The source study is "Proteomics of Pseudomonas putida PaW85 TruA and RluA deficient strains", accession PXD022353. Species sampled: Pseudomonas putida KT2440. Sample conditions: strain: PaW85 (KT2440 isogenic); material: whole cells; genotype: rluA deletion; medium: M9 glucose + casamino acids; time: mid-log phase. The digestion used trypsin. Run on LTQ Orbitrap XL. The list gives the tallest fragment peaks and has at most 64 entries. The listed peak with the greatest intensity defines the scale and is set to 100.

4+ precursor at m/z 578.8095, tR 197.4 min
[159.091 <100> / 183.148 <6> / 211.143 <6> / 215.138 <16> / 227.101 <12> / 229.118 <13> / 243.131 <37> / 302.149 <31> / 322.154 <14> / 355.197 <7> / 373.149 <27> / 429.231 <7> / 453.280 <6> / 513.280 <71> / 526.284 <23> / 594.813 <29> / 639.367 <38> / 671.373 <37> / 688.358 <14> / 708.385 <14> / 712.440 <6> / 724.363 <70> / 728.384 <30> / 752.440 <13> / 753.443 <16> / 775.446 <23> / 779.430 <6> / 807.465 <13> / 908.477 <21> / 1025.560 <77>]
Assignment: IEVSPLLDAWYPEKPINKAE [90%]
Monoisotopic mass: 2311.2100 Da
Intensity explained: 67%
Bond coverage: 8 of 19
Protein match: DUF469 domain-containing protein (PP_2099, Q88L36)
Position in protein: 95-114
Residues whose order the peaks leave open: I1-E2, V3-S4, D8-W10, P12-K14, P15-E20
Peak identities: 671.373: y6; 1025.560: y9; 513.280: y9++; 594.813: y10++; 243.131: b2; 429.231: b4; 526.284: b5; 639.367: b6; 752.440: b7; 215.138: a2; 183.148: int PL-CO; 211.143: int PL; 227.101: int PE; 229.118: int EV; 355.197: int PEK; 373.149: int DAW; 453.280: int KPIN; 159.091: W immonium